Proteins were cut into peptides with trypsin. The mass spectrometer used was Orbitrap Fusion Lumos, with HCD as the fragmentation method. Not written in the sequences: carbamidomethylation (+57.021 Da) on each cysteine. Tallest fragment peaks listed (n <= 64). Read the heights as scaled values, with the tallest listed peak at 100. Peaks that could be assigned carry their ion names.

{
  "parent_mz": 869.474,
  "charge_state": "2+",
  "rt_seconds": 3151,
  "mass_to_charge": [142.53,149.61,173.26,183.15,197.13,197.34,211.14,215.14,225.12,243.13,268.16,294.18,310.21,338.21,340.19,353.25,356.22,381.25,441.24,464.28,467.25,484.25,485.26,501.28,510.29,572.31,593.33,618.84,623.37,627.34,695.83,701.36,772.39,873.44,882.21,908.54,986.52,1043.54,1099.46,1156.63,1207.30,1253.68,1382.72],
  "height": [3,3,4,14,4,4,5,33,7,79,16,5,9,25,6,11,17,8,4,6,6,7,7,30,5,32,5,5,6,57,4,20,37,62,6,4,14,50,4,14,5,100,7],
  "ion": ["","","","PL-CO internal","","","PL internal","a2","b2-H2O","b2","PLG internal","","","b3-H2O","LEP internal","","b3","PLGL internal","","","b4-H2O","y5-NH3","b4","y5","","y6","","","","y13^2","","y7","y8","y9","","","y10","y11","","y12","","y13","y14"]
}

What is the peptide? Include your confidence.
ELLEPLGLTAEAPAGTR [99%]

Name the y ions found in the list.
y5, y6, y7, y8, y9, y10, y11, y12, y13 and y14.